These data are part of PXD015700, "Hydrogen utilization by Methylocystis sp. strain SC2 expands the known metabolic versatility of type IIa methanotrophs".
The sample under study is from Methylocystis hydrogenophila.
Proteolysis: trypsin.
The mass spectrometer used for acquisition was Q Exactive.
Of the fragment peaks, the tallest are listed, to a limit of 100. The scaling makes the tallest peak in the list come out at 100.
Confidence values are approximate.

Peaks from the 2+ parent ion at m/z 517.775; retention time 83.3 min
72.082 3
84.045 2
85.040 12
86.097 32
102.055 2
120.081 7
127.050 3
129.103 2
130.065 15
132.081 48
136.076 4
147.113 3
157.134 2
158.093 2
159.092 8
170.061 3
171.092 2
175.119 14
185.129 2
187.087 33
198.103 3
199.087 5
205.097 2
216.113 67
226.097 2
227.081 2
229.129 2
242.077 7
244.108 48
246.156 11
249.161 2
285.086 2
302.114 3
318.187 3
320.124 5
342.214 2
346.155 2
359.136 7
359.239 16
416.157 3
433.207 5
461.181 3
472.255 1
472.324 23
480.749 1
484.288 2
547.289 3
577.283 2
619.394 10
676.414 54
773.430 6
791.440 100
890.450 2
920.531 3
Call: GWDGFLIAR
Reliability: 99%
Theoretical neutral mass: 1033.5345 Da
Backbone bonds with an ion: 7 of 8
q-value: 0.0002
Precursor neutral mass: 1033.535 Da
Order not shown by the fragments: G1-W2
Explained peaks:
86.097	imm(L/I)
120.081	imm(F)
157.134	int IA-CO
158.093	y1-NH3+
159.092	imm(W)
175.119	y1+
185.129	int IA
205.097	int GF
216.113	a2+
226.097	b2-H2O+
229.129	y2-NH3+
244.108	b2+
246.156	y2+
302.114	int WD
320.124	int DGF
342.214	y3-NH3+
359.136	b3+
359.239	y3+
416.157	b4+
433.207	int DGFL
472.324	y4+
480.749	y8-NH3++
619.394	y5+
676.414	y6+
773.430	y7-H2O+
791.440	y7+